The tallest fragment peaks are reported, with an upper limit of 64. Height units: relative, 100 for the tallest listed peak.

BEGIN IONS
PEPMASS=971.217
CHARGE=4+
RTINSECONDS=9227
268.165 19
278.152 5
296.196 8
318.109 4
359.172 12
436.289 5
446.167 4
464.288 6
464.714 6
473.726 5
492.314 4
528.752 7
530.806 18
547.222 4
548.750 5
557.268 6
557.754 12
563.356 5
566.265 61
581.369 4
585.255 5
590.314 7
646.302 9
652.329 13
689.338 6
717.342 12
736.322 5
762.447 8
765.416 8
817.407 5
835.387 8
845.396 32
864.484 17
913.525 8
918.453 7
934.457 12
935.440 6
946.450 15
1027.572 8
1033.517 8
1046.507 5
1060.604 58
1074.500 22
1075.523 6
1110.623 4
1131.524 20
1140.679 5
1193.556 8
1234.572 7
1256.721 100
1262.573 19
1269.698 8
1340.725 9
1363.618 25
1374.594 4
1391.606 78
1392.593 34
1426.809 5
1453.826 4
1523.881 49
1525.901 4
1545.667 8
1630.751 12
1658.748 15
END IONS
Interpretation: IEISNDELDDLVIARPDGTPTYNFC[Carbamidomethyl]VVVDDLDMK
P(correct): 60%
Precursor neutral mass: 3880.839 Da
Labelled peaks: 934.457 (y8) | 1193.556 (y10) | 1033.517 (y9) | 835.387 (y7) | 278.152 (y2) | 736.322 (y6)

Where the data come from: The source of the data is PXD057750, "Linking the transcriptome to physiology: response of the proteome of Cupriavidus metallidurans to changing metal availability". Sample from Cupriavidus metallidurans CH34. Sample conditions: medium: Tris-buffered mineral salt medium with sodium gluconate. Proteins were proteolysed with trypsin. Note that the data were acquired on Orbitrap Exploris 480 with HCD fragmentation.